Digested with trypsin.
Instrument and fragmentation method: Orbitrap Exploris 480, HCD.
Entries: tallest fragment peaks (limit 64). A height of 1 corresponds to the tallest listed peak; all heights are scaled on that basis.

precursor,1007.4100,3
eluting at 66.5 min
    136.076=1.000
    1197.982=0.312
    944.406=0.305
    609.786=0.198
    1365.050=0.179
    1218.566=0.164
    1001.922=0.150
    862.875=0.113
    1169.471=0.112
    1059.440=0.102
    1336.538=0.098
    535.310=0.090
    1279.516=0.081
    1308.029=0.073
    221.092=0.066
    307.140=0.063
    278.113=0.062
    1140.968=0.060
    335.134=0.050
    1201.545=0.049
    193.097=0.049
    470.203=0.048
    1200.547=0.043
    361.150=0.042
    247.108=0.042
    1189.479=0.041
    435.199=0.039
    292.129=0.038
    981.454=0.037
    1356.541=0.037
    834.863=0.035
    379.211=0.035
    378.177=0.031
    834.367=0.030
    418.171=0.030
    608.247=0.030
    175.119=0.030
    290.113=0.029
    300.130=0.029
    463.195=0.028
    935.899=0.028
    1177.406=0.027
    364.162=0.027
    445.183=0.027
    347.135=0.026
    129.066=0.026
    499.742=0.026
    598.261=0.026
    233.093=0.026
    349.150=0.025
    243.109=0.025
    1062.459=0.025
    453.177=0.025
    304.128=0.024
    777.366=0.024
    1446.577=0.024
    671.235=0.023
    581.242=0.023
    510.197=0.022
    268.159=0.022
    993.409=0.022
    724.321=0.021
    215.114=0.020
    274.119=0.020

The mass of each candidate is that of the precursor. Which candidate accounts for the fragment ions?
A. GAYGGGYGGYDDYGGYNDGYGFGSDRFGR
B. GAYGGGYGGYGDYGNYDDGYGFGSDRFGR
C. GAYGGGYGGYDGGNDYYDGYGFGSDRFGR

Option A, GAYGGGYGGYDDYGGYNDGYGFGSDRFGR. Looking at matched b and y ions, we get 25 for A, 20 for B and 21 for C.

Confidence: 0.99
Fragment ions: 129.066 b2 | 136.076 imm. Y | 175.119 y1 | 193.097 internal YG-CO | 215.114 y2-NH3 | 221.092 internal YG | 268.159 y4²⁺ | 274.119 b3-H2O | 278.113 internal YN | 292.129 b3 | 335.134 internal GYN | 349.150 b4 | 379.211 y3 | 435.199 a6 | 445.183 b6-H2O | 463.195 b6 | 499.742 y9²⁺ | 535.310 y4 | 608.247 b7-H2O | 609.786 y11²⁺ | 724.321 y13²⁺ | 777.366 y7-NH3 | 834.367 y15²⁺ | 834.863 y15²⁺ isotope | 862.875 y16²⁺ | 935.899 y17-NH3²⁺ | 944.406 y17²⁺ | 981.454 y9-NH3 | 993.409 y18-NH3²⁺ | 1001.922 y18²⁺ | 1059.440 y19²⁺ | 1140.968 y20²⁺ | 1169.471 y21²⁺ | 1189.479 y22-NH3²⁺ | 1197.982 y22²⁺ | 1200.547 y11-H2O | 1201.545 y11-NH3 | 1218.566 y11 | 1279.516 y23²⁺ | 1308.029 y24²⁺ | 1336.538 y25²⁺ | 1356.541 y26-NH3²⁺ | 1365.050 y26²⁺ | 1446.577 y27²⁺